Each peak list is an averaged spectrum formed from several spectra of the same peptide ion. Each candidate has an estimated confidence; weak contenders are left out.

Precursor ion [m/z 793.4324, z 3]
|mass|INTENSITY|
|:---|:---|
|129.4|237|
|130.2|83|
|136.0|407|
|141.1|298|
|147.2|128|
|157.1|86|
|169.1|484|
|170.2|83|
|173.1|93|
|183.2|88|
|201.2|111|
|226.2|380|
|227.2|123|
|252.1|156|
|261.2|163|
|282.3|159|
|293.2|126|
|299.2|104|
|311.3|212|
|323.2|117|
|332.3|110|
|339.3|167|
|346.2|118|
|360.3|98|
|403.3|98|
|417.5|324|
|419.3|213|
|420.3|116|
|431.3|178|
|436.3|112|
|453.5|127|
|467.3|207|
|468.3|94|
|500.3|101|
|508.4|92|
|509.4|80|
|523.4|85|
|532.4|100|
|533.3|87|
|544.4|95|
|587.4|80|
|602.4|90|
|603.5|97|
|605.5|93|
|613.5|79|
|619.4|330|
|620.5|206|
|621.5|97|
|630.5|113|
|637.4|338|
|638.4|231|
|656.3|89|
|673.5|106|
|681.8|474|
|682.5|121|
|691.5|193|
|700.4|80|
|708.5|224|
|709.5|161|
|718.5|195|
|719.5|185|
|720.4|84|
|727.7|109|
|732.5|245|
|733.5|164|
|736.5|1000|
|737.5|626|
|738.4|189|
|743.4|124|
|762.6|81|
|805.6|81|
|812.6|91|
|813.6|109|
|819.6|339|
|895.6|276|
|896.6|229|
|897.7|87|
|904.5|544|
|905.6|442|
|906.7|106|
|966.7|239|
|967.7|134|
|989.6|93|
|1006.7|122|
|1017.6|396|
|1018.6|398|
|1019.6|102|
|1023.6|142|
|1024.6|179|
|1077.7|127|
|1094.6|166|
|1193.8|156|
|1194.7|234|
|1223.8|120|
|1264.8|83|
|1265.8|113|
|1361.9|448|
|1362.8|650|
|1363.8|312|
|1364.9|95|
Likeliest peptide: HNALSGGVPALPAGLQYLSLSANK (confident)
Mods: none
Formula: C106H172N30O32
Calculated monoisotopic mass: 2377.2754 Da
Intensity explained: 39%
Ion assignments: {"b8": 736.5, "b8 13C": 737.5, "b10": 904.5, "y13(2+)": 681.8, "y13": 1361.9, "Imm-Y": 136.0, "b11": 1017.6, "b7": 637.4, "y6": 619.4, "b9(2+)": 417.5, "y8": 895.6, "y7": 732.5, "a8": 708.5, "y4": 419.3, "b8-H2O": 718.5, "y2": 261.2, "b2": 252.1, "y11": 1193.8, "y9": 1023.6, "y1": 147.2, "b3": 323.2, "b4": 436.3, "y3": 332.3, "y5": 532.4, "a11": 989.6, "b5": 523.4, "y12": 1264.8}

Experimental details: Sample: Zea mays. Precursors were fragmented using HCD. Fragments were measured at unit resolution, so match them within 0.5 m/z.